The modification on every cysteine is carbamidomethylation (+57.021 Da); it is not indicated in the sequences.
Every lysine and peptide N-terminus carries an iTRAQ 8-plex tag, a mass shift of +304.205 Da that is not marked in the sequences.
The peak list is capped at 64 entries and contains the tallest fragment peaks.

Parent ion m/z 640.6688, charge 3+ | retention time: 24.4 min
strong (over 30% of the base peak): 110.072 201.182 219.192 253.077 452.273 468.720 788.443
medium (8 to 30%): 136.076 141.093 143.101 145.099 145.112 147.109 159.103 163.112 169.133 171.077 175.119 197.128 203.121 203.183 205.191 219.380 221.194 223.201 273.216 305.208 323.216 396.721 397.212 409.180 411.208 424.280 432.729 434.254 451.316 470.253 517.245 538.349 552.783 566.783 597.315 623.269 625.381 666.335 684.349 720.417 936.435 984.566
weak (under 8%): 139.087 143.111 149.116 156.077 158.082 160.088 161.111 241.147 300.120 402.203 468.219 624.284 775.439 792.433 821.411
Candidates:
1. EYSHDPVYSSK, 0.99
PTMs: only the fixed ones | Elemental formula: C72[13C]14H130N20[15N]2O27 | Share of listed intensity explained: 40% | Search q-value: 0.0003 | Organism: Penaeus vannamei | Order taken from the database: none
Fragment annotation:
110.072  H immonium
136.076  Y immonium
402.203  b4-H2O++
411.208  b4++
434.254  b1
451.316  y1
468.720  b5++
517.245  b6++
538.349  y2
566.783  b7++
597.315  b2
625.381  y3
666.335  b3-H2O
684.349  b3
788.443  y4
821.411  b4
936.435  b5
984.566  y6

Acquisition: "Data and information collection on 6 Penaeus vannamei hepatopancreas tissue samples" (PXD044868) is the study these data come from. Biological source: Penaeus vannamei. Experimental condition: material: hepatopancreas; treatment: white spot syndrome virus infection; time: 12 h post infection. Proteins were cut into peptides with trypsin. Spectrometer: Q Exactive HF.